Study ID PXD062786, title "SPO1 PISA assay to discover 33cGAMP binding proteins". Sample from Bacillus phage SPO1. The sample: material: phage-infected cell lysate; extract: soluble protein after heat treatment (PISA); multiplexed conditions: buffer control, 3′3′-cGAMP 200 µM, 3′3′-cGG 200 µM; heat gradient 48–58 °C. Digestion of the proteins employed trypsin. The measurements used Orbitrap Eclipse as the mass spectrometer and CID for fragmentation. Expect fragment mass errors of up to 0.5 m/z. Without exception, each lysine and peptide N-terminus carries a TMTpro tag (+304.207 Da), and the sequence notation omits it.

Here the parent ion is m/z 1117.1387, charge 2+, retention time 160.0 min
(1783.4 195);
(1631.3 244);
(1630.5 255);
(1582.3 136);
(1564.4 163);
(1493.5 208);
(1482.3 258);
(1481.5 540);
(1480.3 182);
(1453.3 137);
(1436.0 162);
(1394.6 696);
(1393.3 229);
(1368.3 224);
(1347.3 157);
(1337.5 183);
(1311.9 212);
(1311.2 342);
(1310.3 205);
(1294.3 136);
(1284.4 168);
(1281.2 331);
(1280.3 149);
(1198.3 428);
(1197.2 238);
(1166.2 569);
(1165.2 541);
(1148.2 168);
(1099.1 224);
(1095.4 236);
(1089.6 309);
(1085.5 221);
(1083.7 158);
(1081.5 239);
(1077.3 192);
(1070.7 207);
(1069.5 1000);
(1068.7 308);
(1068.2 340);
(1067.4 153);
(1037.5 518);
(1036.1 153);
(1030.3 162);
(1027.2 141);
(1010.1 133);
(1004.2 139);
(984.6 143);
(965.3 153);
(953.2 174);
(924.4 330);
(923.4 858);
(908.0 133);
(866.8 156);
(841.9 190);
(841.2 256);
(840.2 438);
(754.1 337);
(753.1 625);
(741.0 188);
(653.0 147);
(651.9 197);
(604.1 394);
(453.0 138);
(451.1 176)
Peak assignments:
ion	m/z
y1	451.1
b3	604.1
y3	651.9
b4 or b11++	741.0
y4	753.1
y4 M+1	754.1
b5	840.2
b5 M+1	841.2
y6	923.4
y6 M+1	924.4
b6	953.2
b7	1068.2
y8	1165.2
y9	1280.3
b9	1310.3
Suggested sequence: VAEHVLDEIGITSNK
Posterior probability: 0.99
Other contenders: none in contention
Formula: C86[13C]14H167N21[15N]4O31 | Calculated mass: 2232.2611 Da | Precursor error: +0.8 ppm | Intensity explained: 30% | Bonds covered: 8 of 14 | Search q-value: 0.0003 | Order not fixed by the main ion series: V1-E3, H4-V5, E8-I9, G10-I11, S13-N14